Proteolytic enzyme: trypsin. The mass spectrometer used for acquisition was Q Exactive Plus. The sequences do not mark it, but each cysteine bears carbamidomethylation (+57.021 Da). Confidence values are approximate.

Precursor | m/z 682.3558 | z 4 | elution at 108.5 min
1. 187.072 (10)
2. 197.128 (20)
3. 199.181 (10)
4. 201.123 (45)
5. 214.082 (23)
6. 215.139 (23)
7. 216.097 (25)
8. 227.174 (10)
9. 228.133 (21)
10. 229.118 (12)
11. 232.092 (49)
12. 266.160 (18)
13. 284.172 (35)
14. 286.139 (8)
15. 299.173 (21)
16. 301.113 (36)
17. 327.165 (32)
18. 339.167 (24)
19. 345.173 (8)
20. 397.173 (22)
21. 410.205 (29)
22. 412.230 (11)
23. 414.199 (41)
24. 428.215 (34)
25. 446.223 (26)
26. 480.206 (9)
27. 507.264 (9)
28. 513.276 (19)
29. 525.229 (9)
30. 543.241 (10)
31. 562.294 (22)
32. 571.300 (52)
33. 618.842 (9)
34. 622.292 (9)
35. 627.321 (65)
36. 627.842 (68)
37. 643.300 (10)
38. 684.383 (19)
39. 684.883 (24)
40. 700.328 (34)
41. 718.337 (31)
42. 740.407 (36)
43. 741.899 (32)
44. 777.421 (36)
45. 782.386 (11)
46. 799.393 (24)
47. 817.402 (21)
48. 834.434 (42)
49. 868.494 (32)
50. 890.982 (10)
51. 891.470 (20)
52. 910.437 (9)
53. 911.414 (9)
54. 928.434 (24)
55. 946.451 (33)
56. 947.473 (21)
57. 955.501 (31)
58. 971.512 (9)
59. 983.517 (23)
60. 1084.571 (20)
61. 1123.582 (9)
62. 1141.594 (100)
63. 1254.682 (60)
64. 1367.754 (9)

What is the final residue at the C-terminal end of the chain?
Lysine [K].

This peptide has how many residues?
It contains 27 residues.

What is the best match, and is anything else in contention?
- SGSLTSQGVELNADILGTDKINTGAHK (prob. 0.99)

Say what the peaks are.
187.07 -> int. AD, 197.13 -> int. LT-H2O, 199.18 -> int. IL-CO, 201.12 -> int. SL, 214.08 -> b3-H2O, 215.14 -> int. LT, 216.10 -> int. SQ, 227.17 -> int. IL, 228.13 -> int. LN, 229.12 -> int. VE, 232.09 -> b3, 266.16 -> y2-H2O, 284.17 -> y2, 286.14 -> int. GVE, 299.17 -> int. LNA, 301.11 -> int. NAD, 327.17 -> b4-H2O, 345.17 -> b4, 412.23 -> y4, 414.20 -> int. QGVE, 428.22 -> b5-H2O, 446.22 -> b5, 513.28 -> y5, 562.29 -> y11-H2O++, 571.30 -> y11++, 618.84 -> y12-H2O++, 627.32 -> y6, 627.84 -> y12++, 643.30 -> b7-H2O, 684.38 -> y13++, 684.88 -> y13++ iso1, 700.33 -> b8-H2O, 718.34 -> b8, 740.41 -> y7, 741.90 -> y14++, 777.42 -> y15++, 799.39 -> b9-H2O, 817.40 -> b9, 834.43 -> y16++, 868.49 -> y8, 890.98 -> y17++, 928.43 -> b10-H2O, 946.45 -> b10, 955.50 -> y18++, 983.52 -> y9, 1084.57 -> y10, 1123.58 -> y11-H2O, 1141.59 -> y11, 1254.68 -> y12, 1367.75 -> y13